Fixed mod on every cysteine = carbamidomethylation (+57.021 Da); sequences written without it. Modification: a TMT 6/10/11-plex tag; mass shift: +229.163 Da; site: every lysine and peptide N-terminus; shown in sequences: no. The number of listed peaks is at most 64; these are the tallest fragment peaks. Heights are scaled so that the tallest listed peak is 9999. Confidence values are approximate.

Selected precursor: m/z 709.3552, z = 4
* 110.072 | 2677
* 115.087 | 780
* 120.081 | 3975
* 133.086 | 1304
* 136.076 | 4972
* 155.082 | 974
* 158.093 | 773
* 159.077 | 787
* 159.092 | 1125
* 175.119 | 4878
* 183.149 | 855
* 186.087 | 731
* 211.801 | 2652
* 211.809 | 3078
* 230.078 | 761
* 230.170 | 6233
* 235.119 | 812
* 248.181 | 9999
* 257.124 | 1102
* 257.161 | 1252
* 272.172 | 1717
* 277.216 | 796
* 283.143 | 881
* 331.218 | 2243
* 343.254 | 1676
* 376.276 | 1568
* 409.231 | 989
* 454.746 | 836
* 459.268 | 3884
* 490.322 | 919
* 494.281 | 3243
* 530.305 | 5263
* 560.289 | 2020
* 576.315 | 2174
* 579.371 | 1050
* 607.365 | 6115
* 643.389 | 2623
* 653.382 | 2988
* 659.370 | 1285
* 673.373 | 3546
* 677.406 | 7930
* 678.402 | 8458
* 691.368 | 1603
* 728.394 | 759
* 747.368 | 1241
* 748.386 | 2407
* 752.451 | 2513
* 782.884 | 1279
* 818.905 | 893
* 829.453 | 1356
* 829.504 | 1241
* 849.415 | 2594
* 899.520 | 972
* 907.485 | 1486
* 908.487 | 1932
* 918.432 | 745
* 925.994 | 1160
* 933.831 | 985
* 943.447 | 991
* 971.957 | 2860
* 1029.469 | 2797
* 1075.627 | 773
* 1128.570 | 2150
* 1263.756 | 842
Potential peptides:
  TYLAVDGGMSDNPRPITYQSTYR (prob. 99%)
Mods: only the fixed ones
Elemental formula: C121[13C]4H193N32[15N]O40S
Precursor mass error: +0.3 ppm
Matched intensity: 38%
Bond coverage: 13 of 22
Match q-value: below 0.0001
Protein's organism: Synechococcus elongatus
Observed mass: 2833.392 Da
Fragment annotation: 136.076 -> imm Y, 158.093 -> y1-NH3, 175.119 -> y1, 230.078 -> int. DGG, 230.170 -> intact tag, 331.218 -> b1, 494.281 -> b2, 579.371 -> a3, 607.365 -> b3, 678.402 -> b4, 691.368 -> y11++, 748.386 -> y12++, 849.415 -> y14++, 918.432 -> y7, 943.447 -> y16++, 971.957 -> y17++, 1029.469 -> y18++, 1128.570 -> y9
Likely interfering peptide: DQSIPHPSTGEGGAAQVLIRPAAPGTGVIAGGAVR, charge 5, m/z 708.19; its peaks: 459.268 -> y5, 530.305 -> y6, 560.289 -> b3, 643.389 -> y7, 673.373 -> b4, 907.485 -> b6

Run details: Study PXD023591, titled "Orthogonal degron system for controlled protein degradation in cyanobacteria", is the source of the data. The biological source of the sample is Synechococcus elongatus PCC 7942 = FACHB-805. Sample details: strain: PCC 7942; method: TMT labelling, nanoLC-MS/MS Q Exactive HF-X, HCD DDA; mixed conditions: uninduced, 2 h induced, 4 h induced degron system (3 replicates each). For digestion, trypsin was used.